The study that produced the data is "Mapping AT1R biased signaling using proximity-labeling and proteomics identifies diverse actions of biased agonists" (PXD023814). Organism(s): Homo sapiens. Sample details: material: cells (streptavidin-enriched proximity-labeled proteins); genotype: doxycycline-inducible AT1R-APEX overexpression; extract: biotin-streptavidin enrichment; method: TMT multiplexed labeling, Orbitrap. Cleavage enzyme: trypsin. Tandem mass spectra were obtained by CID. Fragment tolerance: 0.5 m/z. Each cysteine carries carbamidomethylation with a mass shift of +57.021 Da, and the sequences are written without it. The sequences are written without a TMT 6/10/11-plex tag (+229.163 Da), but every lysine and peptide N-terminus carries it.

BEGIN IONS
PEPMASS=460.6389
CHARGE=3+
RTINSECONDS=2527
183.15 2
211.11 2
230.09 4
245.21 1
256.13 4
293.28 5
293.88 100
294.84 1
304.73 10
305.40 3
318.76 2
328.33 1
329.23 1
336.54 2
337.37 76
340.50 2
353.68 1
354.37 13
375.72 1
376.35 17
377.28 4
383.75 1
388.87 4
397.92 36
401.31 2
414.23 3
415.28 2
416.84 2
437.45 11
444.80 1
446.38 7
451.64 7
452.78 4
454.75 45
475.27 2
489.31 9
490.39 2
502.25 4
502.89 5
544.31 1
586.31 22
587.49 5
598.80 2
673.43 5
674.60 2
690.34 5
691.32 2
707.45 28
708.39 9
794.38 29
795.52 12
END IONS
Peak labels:
376.35  y1 +K
489.31  y2 +L
586.31  y3 +P
293.88  y3++
673.43  y4 +S
337.37  y4++
414.23  b2 +AL
304.73  b4++ +PP
707.45  b5 +V
354.37  b5++
794.38  b6 +S
397.92  b6++
446.38  b7++ +P
502.89  b8++ +L
388.87  b6-H2O++
437.45  b7-H2O++
454.75  p-H2O+++
377.28  y1 M+1
490.39  y2 M+1
587.49  y3 M+1
674.60  y4 M+1
708.39  b5 M+1
795.52  b6 M+1
Candidate: ALPPVSPLK (confidence 99%)
Chemical formula: C60[13C]8H116N12[15N]2O15 | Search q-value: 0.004 | Organism: Homo sapiens | Precursor neutral mass: 1378.895 Da | Order not fixed by the main ion series: A1-L2